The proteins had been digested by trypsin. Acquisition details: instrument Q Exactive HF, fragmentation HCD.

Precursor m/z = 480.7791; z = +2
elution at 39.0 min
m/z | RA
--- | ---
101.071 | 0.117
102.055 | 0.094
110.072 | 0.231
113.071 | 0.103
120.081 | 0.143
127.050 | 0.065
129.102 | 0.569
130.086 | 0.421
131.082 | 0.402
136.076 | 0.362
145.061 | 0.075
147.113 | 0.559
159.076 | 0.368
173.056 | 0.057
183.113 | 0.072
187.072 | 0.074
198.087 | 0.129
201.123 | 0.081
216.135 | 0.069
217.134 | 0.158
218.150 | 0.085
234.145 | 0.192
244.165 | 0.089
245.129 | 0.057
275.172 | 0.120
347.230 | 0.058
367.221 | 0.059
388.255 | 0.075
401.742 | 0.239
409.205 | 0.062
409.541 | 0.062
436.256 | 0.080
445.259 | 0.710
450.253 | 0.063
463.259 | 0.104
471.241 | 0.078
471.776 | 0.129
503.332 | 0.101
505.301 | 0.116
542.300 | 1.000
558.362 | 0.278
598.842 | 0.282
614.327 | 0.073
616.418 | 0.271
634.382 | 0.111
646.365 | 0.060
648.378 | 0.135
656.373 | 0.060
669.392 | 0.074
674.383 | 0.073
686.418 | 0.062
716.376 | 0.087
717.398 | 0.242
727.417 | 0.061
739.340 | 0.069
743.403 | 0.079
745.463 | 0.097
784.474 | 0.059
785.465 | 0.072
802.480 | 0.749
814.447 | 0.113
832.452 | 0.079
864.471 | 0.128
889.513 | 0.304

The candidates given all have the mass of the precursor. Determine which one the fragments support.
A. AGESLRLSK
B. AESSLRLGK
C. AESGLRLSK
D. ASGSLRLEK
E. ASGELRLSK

The answer is E.

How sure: very high
Peaks accounted for: 102.055 = imm. E | 127.050 = int SG-H2O | 129.102 = y1-H2O | 130.086 = y1-NH3 | 131.082 = a2 | 145.061 = int SG | 147.113 = y1 | 159.076 = b2 | 183.113 = int LS-H2O | 187.072 = int GE | 198.087 = b3-H2O | 201.123 = int LS | 216.135 = y2-H2O | 234.145 = y2 | 347.230 = y3 | 401.742 = y7 2+ | 436.256 = y8-H2O 2+ | 445.259 = y8 2+ | 471.776 = parent-H2O 2+ | 503.332 = y4 | 614.327 = b6 | 616.418 = y5 | 727.417 = b7 | 745.463 = y6 | 784.474 = y7-H2O | 802.480 = y7 | 814.447 = b8 | 889.513 = y8